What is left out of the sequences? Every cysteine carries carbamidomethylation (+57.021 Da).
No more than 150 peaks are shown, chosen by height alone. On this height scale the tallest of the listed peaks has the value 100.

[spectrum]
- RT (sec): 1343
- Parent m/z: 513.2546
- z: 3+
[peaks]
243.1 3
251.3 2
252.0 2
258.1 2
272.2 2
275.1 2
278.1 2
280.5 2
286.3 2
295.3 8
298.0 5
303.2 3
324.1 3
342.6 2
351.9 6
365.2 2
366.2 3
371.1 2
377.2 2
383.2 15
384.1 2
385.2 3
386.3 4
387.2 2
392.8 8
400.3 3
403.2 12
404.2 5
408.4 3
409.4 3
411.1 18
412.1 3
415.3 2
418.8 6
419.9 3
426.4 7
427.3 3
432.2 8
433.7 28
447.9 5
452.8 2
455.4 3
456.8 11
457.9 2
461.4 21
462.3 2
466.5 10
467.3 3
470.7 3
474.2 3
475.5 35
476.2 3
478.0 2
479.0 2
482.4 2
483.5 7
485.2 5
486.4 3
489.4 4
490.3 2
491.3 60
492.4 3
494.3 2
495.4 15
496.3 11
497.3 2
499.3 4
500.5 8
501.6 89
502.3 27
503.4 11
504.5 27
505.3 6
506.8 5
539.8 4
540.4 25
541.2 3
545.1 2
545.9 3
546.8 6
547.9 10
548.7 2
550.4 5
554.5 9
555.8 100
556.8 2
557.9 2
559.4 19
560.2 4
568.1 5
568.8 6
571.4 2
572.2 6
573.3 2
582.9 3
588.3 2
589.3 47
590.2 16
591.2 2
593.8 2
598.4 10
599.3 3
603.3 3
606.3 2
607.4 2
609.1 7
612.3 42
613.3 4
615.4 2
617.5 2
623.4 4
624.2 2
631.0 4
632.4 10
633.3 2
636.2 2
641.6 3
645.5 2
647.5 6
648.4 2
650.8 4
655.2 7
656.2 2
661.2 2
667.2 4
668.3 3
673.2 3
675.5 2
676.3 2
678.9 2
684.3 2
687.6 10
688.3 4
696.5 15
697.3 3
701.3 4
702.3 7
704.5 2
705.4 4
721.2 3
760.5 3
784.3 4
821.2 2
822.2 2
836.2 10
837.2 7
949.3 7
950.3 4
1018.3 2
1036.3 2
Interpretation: KQFSDDDLSVQQK 99%
Elemental formula: C65H104N18O25
Monoisotopic mass: 1536.7420 Da
Precursor mass error: -0.0 ppm
Matched intensity: 26%
Backbone bonds with an ion: 8 of 12
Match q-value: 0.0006
Observed mass: 1536.742 Da
Residues the ladder does not order: K1-S4, Q12-K13
Ions assigned:
491.3 → b4
589.3 → y5
475.5 → b8^2+
502.3 → y4
559.4 → b10-H2O^2+ or y10-NH3^2+
590.2 → y5 M+1
696.5 → b12^2+ or y12-H2O^2+
403.2 → y3
503.4 → y4 M+1
836.2 → b7
632.4 → b11^2+ or y11-H2O^2+
295.3 → y5^2+
837.2 → b7 M+1
702.3 → y6
721.2 → b6
492.4 → b4 M+1
606.3 → b5
275.1 → y2

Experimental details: In terms of species, the sample is from Mus musculus. The sample: strain: CD-1; material: seminal vesicle; health: orchidectomized; treatment: vehicle (corn oil); time: 5 days daily injection, 24 h after last dose. The proteins had been digested by trypsin. MS/MS acquired on LTQ Orbitrap Velos. Fragment tolerance: 0.5 m/z.